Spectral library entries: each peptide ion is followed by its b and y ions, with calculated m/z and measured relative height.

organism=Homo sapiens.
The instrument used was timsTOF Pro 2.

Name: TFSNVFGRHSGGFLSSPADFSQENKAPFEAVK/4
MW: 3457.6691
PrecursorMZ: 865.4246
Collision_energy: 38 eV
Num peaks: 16
246.181 76 y2+
249.123 63 b2+
630.833 76 y11++
674.349 12 y12++
690.382 55 y6+
697.834 100 b13++
761.419 41 y7+
797.892 71 b15++
841.408 75 b16++
889.441 59 y16++
976.473 14 y18++
982.966 73 b19++
1135.060 59 y21++
1190.570 58 b11+
1228.567 88 b23++
1260.658 46 y11+

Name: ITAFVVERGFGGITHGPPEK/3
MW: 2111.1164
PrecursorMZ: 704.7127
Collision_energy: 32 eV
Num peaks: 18
276.155 23 y2+
286.176 47 b3+
433.245 32 b4+
470.261 57 y4+
496.762 81 y10++
527.282 60 y5+
674.375 56 b13++
765.389 100 y7+
790.913 48 y15++
793.428 51 b15++
821.939 40 b16++
840.447 99 y16++
878.473 79 y8+
913.981 61 y17++
949.500 85 y18++
983.513 52 b19++
1000.023 64 y19++
1196.606 30 y12+

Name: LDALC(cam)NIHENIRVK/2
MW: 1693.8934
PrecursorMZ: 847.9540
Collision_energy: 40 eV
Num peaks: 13
402.282 70 y3+
413.239 96 b4+
573.270 75 b5+
629.409 60 y5+
687.313 45 b6+
758.452 80 y6+
800.397 52 b7+
895.511 85 y7+
937.456 100 b8+
1122.638 49 y9+
1282.668 91 y10+
1293.626 30 b11+
1449.727 10 b12+